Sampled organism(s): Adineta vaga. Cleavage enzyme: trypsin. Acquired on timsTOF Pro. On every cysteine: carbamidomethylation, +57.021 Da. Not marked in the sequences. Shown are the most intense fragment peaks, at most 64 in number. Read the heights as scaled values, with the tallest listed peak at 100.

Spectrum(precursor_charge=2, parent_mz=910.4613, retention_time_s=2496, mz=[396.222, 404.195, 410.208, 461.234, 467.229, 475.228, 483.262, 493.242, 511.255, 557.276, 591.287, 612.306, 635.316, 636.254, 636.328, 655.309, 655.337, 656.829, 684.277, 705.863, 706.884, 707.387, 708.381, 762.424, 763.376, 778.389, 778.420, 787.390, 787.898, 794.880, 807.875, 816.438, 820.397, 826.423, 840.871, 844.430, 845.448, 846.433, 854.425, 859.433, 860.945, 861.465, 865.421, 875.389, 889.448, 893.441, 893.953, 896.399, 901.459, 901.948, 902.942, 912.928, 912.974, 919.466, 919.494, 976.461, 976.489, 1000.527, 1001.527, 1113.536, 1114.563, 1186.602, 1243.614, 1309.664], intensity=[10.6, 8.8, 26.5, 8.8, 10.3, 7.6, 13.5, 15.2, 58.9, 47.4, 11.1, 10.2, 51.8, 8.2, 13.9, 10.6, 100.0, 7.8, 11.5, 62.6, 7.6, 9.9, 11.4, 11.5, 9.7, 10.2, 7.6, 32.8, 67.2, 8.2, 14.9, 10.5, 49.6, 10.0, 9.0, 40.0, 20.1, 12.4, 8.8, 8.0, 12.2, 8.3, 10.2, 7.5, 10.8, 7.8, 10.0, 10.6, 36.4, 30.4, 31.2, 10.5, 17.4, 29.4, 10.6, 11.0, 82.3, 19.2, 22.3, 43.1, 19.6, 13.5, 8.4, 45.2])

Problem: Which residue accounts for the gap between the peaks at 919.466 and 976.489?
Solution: The spacing of 57.023 matches glycine (G), whose residue mass is 57.021.

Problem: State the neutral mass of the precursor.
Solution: Computed: 1818.908 Da. Method: (m/z − 1.00728) × 2.

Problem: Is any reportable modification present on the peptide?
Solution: Modifications to report: none.

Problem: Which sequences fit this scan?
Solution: FVYTPVHGVGQPYAER (very high)

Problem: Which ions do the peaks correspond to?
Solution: [(410.208, "b3"), (483.262, "a4"), (493.242, "b4-H2O"), (511.255, "b4"), (557.276, "y10^2+"), (635.316, "y5"), (655.337, "y12^2+"), (705.863, "y13^2+"), (763.376, "y6"), (778.389, "y14-H2O^2+"), (787.390, "y14^2+"), (816.438, "a7"), (820.397, "y7"), (826.423, "b7-H2O"), (844.430, "b7"), (901.459, "b8"), (901.948, "p-NH3^2+"), (919.466, "y8"), (976.489, "y9"), (1000.527, "b9"), (1001.527, "b9 iso1"), (1113.536, "y10"), (1309.664, "y12")]

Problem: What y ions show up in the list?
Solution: y5, y6, y7, y8, y9, y10, y12, y13 and y14.

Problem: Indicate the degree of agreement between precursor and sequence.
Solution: Theoretical m/z 910.4599; mass error +1.5 ppm.

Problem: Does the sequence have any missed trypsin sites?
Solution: No missed cleavages.

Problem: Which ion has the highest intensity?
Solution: m/z 655.337 is due to y12^2+, that is, the last 12 residues (PVHGVGQPYAER), charge 2+.